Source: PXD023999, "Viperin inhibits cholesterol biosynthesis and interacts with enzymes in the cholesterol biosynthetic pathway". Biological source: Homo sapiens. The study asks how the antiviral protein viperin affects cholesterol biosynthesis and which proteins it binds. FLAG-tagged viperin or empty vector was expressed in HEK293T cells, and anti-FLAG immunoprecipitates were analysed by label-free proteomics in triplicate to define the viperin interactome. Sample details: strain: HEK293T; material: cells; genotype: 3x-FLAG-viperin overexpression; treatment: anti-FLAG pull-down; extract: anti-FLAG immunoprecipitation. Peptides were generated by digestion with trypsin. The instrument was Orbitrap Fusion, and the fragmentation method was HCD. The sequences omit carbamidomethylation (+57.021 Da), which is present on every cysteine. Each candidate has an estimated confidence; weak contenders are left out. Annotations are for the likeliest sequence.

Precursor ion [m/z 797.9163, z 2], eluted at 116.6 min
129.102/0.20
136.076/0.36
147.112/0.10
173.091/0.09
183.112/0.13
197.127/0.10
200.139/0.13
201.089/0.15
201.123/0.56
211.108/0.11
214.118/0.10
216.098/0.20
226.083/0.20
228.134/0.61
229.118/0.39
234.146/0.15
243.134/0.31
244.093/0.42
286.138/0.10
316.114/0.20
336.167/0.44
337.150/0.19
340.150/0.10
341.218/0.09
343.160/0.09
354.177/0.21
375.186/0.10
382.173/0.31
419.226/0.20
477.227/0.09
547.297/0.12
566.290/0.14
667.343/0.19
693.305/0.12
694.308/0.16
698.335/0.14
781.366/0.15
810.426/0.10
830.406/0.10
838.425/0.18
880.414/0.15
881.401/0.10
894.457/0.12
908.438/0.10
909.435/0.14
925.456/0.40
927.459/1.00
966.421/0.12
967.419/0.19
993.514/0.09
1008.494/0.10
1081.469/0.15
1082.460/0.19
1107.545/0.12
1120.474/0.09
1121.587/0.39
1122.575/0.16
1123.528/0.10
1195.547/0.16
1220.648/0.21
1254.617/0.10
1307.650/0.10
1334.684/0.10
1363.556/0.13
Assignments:
* 375.19 = y3
* 1254.62 = y11
* 228.13 = b2
* 341.22 = b3
* 838.43 = b7
* 925.46 = b8
* 1121.59 = b10
* 1220.65 = b11
* 1334.68 = b12
* 243.13 = y2-H2O
* 211.11 = b2-NH3
* 908.44 = b8-NH3
* 200.14 = a2
* 810.43 = a7
* 343.16 = int(VNE)
Peptide matches:
- LNLSCIHSPVVNEL (0.99)
Bonds covered: 7 of 13
Protein's organism: Homo sapiens
Precursor neutral mass: 1593.818 Da
Peptide ends: one end was not made by the enzyme
Order not fixed by the main ion series: L1-N2, S4-H7, P9-V10, E13-L14